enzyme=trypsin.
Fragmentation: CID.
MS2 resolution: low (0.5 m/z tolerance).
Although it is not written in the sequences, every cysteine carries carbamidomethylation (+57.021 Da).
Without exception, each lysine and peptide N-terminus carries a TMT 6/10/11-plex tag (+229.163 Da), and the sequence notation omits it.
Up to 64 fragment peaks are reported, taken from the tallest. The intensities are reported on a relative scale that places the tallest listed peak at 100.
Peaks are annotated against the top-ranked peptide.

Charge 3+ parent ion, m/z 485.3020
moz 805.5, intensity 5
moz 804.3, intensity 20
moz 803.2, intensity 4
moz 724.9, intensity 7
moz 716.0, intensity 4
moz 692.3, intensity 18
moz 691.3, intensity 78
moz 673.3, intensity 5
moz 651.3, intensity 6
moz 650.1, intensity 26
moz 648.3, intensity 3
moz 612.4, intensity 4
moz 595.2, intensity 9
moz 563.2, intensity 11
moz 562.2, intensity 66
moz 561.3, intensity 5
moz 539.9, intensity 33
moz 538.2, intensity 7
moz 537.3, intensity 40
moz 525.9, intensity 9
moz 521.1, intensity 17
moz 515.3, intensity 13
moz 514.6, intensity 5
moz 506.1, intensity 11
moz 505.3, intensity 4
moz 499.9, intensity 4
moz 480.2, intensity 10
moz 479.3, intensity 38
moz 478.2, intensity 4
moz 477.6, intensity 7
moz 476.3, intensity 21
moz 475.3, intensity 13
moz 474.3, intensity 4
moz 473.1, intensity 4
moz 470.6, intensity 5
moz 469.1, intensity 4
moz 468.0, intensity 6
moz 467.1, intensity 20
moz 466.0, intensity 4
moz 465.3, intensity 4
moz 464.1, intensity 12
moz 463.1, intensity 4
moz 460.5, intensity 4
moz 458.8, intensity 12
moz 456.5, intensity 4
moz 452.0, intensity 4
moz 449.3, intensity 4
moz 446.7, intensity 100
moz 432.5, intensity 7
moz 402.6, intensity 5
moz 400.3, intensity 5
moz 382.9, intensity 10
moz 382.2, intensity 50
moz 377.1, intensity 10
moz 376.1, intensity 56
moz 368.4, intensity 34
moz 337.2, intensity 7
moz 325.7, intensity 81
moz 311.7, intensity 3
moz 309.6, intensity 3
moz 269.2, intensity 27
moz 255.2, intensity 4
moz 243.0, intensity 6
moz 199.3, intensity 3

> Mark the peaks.
y1: 376.1
y2: 562.2
y3: 691.3
y4: 804.3
y4 2+: 402.6
b3: 537.3
b3 2+: 269.2
b4 2+: 325.7
b5 2+: 382.2
b6 2+: 446.7
b7 2+: 539.9
prec-H2O 3+: 479.3
y1 isotope: 377.1
b3 isotope: 538.2
y3 isotope: 692.3
y4 isotope: 805.5

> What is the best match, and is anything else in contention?
VAHLIEWK (confidence 0.99)

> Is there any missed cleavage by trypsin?
None present.

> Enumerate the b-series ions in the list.
b3, b4, b5, b6 and b7.

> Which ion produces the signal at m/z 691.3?
The signal at m/z 691.3 corresponds to y3, namely the last 3 residues (EWK), charge 1+.